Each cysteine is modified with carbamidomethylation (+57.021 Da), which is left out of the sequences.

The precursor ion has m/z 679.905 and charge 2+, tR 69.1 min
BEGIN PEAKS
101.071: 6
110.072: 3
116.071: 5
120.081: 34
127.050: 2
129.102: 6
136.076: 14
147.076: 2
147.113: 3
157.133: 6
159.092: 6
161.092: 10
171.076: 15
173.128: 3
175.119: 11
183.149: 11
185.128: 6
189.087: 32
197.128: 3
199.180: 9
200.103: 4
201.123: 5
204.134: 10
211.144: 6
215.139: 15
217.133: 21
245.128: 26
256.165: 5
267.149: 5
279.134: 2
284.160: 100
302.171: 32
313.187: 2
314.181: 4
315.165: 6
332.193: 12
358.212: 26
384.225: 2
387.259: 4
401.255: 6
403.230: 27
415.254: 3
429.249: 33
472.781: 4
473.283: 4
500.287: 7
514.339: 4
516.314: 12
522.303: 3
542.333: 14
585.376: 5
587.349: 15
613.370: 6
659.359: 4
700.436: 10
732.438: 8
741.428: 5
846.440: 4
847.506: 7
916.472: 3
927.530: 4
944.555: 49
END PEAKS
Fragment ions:
| m/z | ion |
|---|---|
| 101.071 | imm(Q) |
| 120.081 | imm(F) |
| 129.102 | y1-H2O |
| 147.113 | y1 |
| 157.133 | LA-CO internal |
| 161.092 | a2 |
| 171.076 | b2-H2O |
| 173.128 | SI-CO internal |
| 183.149 | IP-CO internal |
| 185.128 | LA internal |
| 189.087 | b2 |
| 200.103 | AQ internal |
| 201.123 | SI internal |
| 204.134 | y2 |
| 211.144 | IP internal |
| 217.133 | PF-CO internal |
| 245.128 | PF internal |
| 256.165 | AIA internal |
| 284.160 | b3-H2O |
| 302.171 | b3 |
| 313.187 | IAQ internal |
| 314.181 | y3-H2O |
| 315.165 | y3-NH3 |
| 332.193 | y3 |
| 358.212 | IPF internal |
| 384.225 | AIAQ internal |
| 387.259 | a4 |
| 403.230 | y4 |
| 415.254 | b4 |
| 429.249 | PFLA internal |
| 472.781 | y9++ |
| 473.283 | y9++ isotope |
| 516.314 | y5 |
| 542.333 | PFLAI internal |
| 587.349 | y6 |
| 613.370 | PFLAIA internal |
| 700.436 | y7 |
| 847.506 | y8 |
| 927.530 | y9-NH3 |
| 944.555 | y9 |
Proposed sequence: TSIIPFLAIAQGK (secure)
Calculated mass: 1357.7969 Da
Cleavages seen: 11 of 12
Organism: Synechococcus elongatus
Neutral mass: 1357.795 Da
Order not shown by the fragments: T1-S2

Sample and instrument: The sample was taken from Synechococcus elongatus PCC 7942 = FACHB-805. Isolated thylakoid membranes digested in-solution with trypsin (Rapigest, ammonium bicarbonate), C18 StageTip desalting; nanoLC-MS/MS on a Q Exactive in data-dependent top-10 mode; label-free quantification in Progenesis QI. Proteolytic enzyme: trypsin. Analysis was carried out on Q Exactive.